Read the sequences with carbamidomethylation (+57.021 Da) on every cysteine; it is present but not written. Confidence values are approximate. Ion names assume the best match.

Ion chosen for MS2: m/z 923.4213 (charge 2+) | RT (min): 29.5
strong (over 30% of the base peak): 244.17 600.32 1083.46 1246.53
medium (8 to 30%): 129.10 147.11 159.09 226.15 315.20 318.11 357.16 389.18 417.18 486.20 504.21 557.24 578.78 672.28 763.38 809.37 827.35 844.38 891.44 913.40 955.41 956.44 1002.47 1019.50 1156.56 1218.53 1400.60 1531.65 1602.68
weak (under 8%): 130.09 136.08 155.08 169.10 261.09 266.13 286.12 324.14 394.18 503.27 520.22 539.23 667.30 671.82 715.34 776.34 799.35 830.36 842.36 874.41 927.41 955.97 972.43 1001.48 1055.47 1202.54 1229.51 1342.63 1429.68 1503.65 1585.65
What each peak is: y2 at 244.17; y6 at 600.32; b10 at 1246.53; b9 at 1083.46; y10 at 1156.56; y3 at 315.20; y1-H2O at 129.10; b8 at 955.41; y2-H2O at 226.15; b7 at 827.35; b5 at 504.21; y1 at 147.11; y9 at 1019.50; b4 at 417.18; y10(2+) at 578.78; b14 at 1602.68; b12 at 1400.60; a4 at 389.18; b5-H2O at 486.20; y7 at 763.38; b13 at 1531.65; b3 at 318.11; y8 at 891.44; b6-H2O at 672.28; imm(W) at 159.09; y9-NH3 at 1002.47; a10 at 1218.53; internal HQQY at 557.24; internal PGMA at 357.16; imm(Y) at 136.08; y12(2+) at 715.34; a7 at 799.35; y8-NH3 at 874.41; y1-NH3 at 130.09; internal PGM at 286.12; y12 at 1429.68; internal HQ at 266.13; y11 at 1342.63; y5 at 503.27; a13 at 1503.65; internal WH at 324.14; internal PG at 155.08; internal HQQ at 394.18; a8 at 927.41; internal AP at 169.10; y11(2+) at 671.82; a9 at 1055.47; b2 at 261.09; b14-NH3 at 1585.65; b10-NH3 at 1229.51; internal SWHQ at 539.23
Sequence: YN[-17.0265]GVSWHQQYPGMAPK - 0.70

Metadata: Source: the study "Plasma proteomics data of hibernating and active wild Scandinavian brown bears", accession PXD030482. Sample organism: Ursus arctos arctos. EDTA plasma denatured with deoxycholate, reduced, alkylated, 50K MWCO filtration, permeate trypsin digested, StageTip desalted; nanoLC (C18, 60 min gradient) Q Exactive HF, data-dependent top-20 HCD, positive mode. Recorded for this sample: material: blood plasma (EDTA); extract: 50K MWCO filter permeate. The proteins were cleaved with trypsin. The spectra come from Q Exactive HF, and fragmentation was by HCD.